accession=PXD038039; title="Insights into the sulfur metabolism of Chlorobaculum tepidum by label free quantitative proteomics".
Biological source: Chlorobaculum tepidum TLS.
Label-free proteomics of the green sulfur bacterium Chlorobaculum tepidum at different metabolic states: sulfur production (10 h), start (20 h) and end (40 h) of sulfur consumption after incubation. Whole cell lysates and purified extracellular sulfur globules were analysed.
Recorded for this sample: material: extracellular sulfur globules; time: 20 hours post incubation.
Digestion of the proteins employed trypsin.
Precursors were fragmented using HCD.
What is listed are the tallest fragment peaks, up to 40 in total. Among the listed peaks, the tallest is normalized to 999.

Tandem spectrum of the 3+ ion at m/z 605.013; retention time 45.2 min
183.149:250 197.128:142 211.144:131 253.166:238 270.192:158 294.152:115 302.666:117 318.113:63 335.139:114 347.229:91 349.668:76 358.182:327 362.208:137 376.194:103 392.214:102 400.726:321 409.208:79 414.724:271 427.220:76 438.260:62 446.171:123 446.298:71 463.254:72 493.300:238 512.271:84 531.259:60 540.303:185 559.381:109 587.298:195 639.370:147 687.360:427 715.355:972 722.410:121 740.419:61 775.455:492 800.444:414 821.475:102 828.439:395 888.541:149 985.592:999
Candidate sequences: {"LRPGM(diox)QIPLSELVTVK": 0.85, "another sequence or form": 0.15}
Chemical formula: C80H141N21O24S; Matched intensity: 81%; Cleavages seen: 9 of 15; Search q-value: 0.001; Protein's organism: Chlorobaculum tepidum; Neutral mass: 1812.017 Da; Order not shown by the fragments: L1-R2, P3-M5, S10-E11, T14-K16
Annotation: y9 985.592, b6 715.355, y7 775.455, a6 687.360, a7 800.444, b7 828.439, b6++ 358.182, b7++ 414.724, internal IP-CO 183.149, y9++ 493.300, b2-NH3 253.166, b5 587.298, internal PLSEL 540.303, b2 270.192, y8 888.541, internal PLSELV 639.370, internal IP 211.144, internal PGM(diox)Q 446.171, b5++ 294.152, y5 559.381, y3 347.229, b6-NH3++ 349.668, internal PLSE 427.220, b8++ 463.254, y4 446.298, internal PGM(diox) 318.113